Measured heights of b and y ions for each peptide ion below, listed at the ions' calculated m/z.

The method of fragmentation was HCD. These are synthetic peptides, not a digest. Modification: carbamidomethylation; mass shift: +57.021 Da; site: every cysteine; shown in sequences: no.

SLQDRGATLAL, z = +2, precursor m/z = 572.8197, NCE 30
132.102 ... 44 [y1]; 201.123 ... 13 [b2]; 203.139 ... 73 [y2]; 316.223 ... 3 [y3]; 415.212 ... 19 [b8++]
471.754 ... 17 [b9++]; 507.272 ... 7 [b10++]; 600.310 ... 5 [b5]; 728.369 ... 21 [b7]; 816.457 ... 12 [y8]
829.416 ... 72 [b8]; 942.500 ... 100 [b9]; 944.516 ... 17 [y9]; 1013.537 ... 53 [b10]

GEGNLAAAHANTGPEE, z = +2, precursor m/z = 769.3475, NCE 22
148.060 ... 5 [y1]; 187.071 ... 11 [b2]; 244.093 ... 4 [b3]; 277.103 ... 2 [y2]; 358.136 ... 16 [b4]
374.156 ... 100 [y3]; 431.177 ... 62 [y4]; 471.220 ... 34 [b5]; 532.225 ... 35 [y5]; 542.257 ... 18 [b6]
582.773 ... 3 [b13++]; 613.294 ... 8 [b7]; 631.300 ... 8 [b14++]; 646.268 ... 7 [y6]; 647.805 ... 2 [y13++]
676.315 ... 14 [y14++]; 684.331 ... 6 [b8]; 695.821 ... 55 [b15++]; 717.305 ... 6 [y7]; 821.390 ... 7 [b9]
854.364 ... 12 [y8]; 892.427 ... 6 [b10]; 925.401 ... 16 [y9]; 996.438 ... 29 [y10]; 1006.470 ... 18 [b11]
1067.475 ... 37 [y11]; 1107.518 ... 19 [b12]; 1164.539 ... 26 [b13]; 1180.559 ... 7 [y12]; 1351.624 ... 2 [y14]
1390.635 ... 1 [b15]

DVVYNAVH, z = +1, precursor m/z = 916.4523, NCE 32
156.077 ... 100 [y1]; 215.103 ... 32 [b2]; 255.145 ... 39 [y2]; 314.171 ... 58 [b3]; 326.182 ... 25 [y3]
440.225 ... 21 [y4]; 477.234 ... 17 [b4]; 591.277 ... 16 [b5]; 603.289 ... 17 [y5]; 662.314 ... 78 [b6]

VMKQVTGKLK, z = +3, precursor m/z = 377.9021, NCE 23
147.113 ... 8 [y1]; 231.116 ... 6 [b2]; 244.138 ... 2 [b4++]; 260.197 ... 4 [y2]; 273.684 ... 7 [y5++]
293.673 ... 2 [b5++]; 344.197 ... 3 [b6++]; 387.248 ... 3 [y7++]; 445.313 ... 24 [y4]; 451.295 ... 56 [y8++]
487.270 ... 9 [b4]; 516.815 ... 100 [y9++]; 546.361 ... 28 [y5]; 586.338 ... 4 [b5]; 645.429 ... 11 [y6]
773.488 ... 20 [y7]

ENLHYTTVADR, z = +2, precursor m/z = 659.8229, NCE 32
175.119 ... 28 [y1]; 244.093 ... 25 [b2]; 357.177 ... 5 [b3]; 361.183 ... 5 [y3]; 460.251 ... 5 [y4]
481.738 ... 55 [y8++]; 494.236 ... 18 [b4]; 538.280 ... 13 [y9++]; 561.299 ... 14 [y5]; 595.302 ... 7 [y10++]
657.299 ... 7 [b5]; 662.347 ... 63 [y6]; 758.347 ... 2 [b6]; 825.410 ... 100 [y7]; 962.469 ... 43 [y8]
1029.500 ... 2 [b9]; 1075.553 ... 6 [y9]; 1144.527 ... 3 [b10]

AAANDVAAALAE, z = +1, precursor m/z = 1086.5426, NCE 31
143.081 ... 14 [b2]; 214.119 ... 27 [b3]; 443.188 ... 65 [b5]; 542.257 ... 100 [b6]; 613.294 ... 85 [b7]
684.331 ... 99 [b8]; 755.368 ... 46 [b9]

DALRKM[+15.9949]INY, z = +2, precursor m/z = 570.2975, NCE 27
182.081 ... 25 [y1]; 296.124 ... 50 [y2]; 422.739 ... 50 [b7++]; 479.761 ... 100 [b8++]; 512.784 ... 75 [y8++]
844.471 ... 50 [b7]

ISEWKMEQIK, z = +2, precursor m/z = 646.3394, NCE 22
147.113 ... 32 [y1]; 201.123 ... 18 [b2]; 260.197 ... 13 [y2]; 330.166 ... 15 [b3]; 388.255 ... 15 [y3]
481.760 ... 29 [y7++]; 516.245 ... 17 [b4]; 517.298 ... 6 [y4]; 546.281 ... 52 [y8++]; 589.797 ... 100 [y9++]
648.339 ... 42 [y5]; 775.381 ... 10 [b6]; 776.433 ... 41 [y6]; 904.423 ... 14 [b7]; 962.513 ... 47 [y7]
1032.482 ... 16 [b8]; 1091.555 ... 18 [y8]; 1145.566 ... 28 [b9]; 1178.587 ... 4 [y9]

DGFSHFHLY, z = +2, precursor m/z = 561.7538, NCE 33
173.056 ... 13 [b2]; 182.081 ... 51 [y1]; 290.150 ... 6 [y4++]; 295.165 ... 46 [y2]; 320.124 ... 14 [b3]
358.679 ... 13 [y5++]; 402.195 ... 29 [y6++]; 407.156 ... 3 [b4]; 414.675 ... 82 [b7++]; 432.224 ... 40 [y3]
471.217 ... 23 [b8++]; 475.730 ... 17 [y7++]; 504.240 ... 25 [y8++]; 544.215 ... 21 [b5]; 579.293 ... 23 [y4]
691.283 ... 43 [b6]; 716.352 ... 18 [y5]; 803.383 ... 44 [y6]; 828.342 ... 100 [b7]; 941.426 ... 5 [b8]
950.452 ... 6 [y7]

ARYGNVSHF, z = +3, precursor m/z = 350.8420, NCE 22
166.086 ... 7 [y1]; 228.146 ... 23 [b2]; 245.126 ... 13 [y4++]; 281.640 ... 9 [b5++]; 303.145 ... 20 [y2]
331.174 ... 3 [b6++]; 390.177 ... 100 [y3]; 448.230 ... 44 [b4]; 489.246 ... 36 [y4]; 490.241 ... 11 [y8++]
562.273 ... 65 [b5]; 603.289 ... 4 [y5]; 660.310 ... 2 [y6]

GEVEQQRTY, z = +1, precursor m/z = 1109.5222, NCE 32
187.071 ... 9 [b2]; 283.129 ... 9 [y2]; 286.140 ... 31 [b3]; 415.182 ... 31 [b4]; 439.230 ... 17 [y3]
543.241 ... 18 [b5]; 567.289 ... 14 [y4]; 671.299 ... 10 [b6]; 695.347 ... 84 [y5]; 827.401 ... 63 [b7]
923.458 ... 100 [y7]; 928.448 ... 24 [b8]

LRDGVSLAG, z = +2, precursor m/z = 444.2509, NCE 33
147.076 ... 62 [y2]; 260.160 ... 4 [y3]; 270.192 ... 3 [b2]; 314.674 ... 5 [b6++]; 371.216 ... 3 [b7++]
385.219 ... 2 [b3]; 442.241 ... 3 [b4]; 541.309 ... 13 [b5]; 628.341 ... 94 [b6]; 741.425 ... 100 [b7]
812.462 ... 2 [b8]

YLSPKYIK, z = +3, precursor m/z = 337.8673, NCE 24
147.113 ... 14 [y1]; 212.134 ... 2 [y3++]; 260.197 ... 5 [y2]; 276.181 ... 2 [y4++]; 277.155 ... 7 [b2]
295.171 ... 2 [b5++]; 324.708 ... 55 [y5++]; 364.187 ... 2 [b3]; 368.224 ... 100 [y6++]; 423.260 ... 13 [y3]
424.766 ... 66 [y7++]; 433.245 ... 2 [b7++]; 551.355 ... 7 [y4]; 589.334 ... 9 [b5]; 648.408 ... 49 [y5]
735.440 ... 11 [y6]; 752.398 ... 2 [b6]